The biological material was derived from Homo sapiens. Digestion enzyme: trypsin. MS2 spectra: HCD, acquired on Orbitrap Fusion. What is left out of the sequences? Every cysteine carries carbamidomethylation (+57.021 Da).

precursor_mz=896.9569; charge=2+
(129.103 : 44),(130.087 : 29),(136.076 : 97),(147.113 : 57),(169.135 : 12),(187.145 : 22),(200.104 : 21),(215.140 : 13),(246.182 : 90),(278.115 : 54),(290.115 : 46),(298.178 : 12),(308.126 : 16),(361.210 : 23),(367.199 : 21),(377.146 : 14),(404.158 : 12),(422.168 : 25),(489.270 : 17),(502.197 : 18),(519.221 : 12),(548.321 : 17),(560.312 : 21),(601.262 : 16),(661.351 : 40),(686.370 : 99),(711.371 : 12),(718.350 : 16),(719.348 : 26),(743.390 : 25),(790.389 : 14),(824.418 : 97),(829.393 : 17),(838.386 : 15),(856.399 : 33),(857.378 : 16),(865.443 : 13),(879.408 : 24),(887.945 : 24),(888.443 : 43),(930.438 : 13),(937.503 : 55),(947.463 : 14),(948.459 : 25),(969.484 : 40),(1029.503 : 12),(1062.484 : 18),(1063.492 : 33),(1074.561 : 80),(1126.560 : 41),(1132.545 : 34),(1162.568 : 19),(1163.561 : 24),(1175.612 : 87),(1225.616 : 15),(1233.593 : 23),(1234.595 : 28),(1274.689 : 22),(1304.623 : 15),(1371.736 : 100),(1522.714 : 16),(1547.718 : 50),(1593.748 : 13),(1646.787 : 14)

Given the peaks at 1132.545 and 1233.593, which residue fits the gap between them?
A difference of 101.048 is observed; it matches threonine (T), residue mass 101.048.

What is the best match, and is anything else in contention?
1. GSYNPVTHIYTAQDVK [99%]

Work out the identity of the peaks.
- y1-H2O+, 129.103
- y1-NH3+, 130.087
- Imm-Y, 136.076
- y1+, 147.113
- internal-AQ, 200.104
- y2+, 246.182
- internal-YN, 278.115
- b3-H2O+, 290.115
- internal-PVT, 298.178
- b3+, 308.126
- y3+, 361.210
- b4-H2O+, 404.158
- b4+, 422.168
- y4+, 489.270
- b5-NH3+, 502.197
- b5+, 519.221
- internal-PVTHI, 548.321
- y5+, 560.312
- b6-NH3+, 601.262
- y6+, 661.351
- y12++, 686.370
- y13++, 743.390
- y7+, 824.418
- b8-H2O+, 838.386
- b8+, 856.399
- parent-H2O++, 887.945
- parent-NH3++, 888.443
- y8+, 937.503
- b9+, 969.484
- y9+, 1074.561
- b10+, 1132.545
- y10+, 1175.612
- b11+, 1233.593
- b11+ M+1, 1234.595
- y11+, 1274.689
- b12+, 1304.623
- y12+, 1371.736
- b14+, 1547.718
- b15+, 1646.787